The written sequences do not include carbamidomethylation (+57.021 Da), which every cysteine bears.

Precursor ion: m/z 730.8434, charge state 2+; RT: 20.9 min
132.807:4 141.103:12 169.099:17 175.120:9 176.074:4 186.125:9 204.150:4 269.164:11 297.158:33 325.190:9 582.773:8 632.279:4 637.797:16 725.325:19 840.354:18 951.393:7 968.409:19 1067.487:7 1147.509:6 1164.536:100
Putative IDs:
- PAQPVQDSGYQDR	99%
Calculated monoisotopic mass: 1459.6692 Da
Share of listed intensity explained: 92%
Bonds covered: 7 of 12
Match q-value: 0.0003
Source protein: Cyclin-dependent kinase 9 (LOC113505617, A0A7E5WUI6)
Fragment ions: 1164.536 y10; 297.158 b3; 725.325 y6; 968.409 y8; 840.354 y7; 169.099 b2; 637.797 y11-H2O^2+; 141.103 a2; 269.164 a3; 325.190 internal-QPV; 175.120 y1; 582.773 y10^2+; 951.393 y8-NH3; 1067.487 y9; 1147.509 y10-NH3

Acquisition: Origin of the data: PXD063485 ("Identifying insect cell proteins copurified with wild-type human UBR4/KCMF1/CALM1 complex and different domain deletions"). The biological material was derived from Trichoplusia ni. Proteolysis: trypsin. The instrument in this experiment was Orbitrap Exploris 480; ions were fragmented by HCD.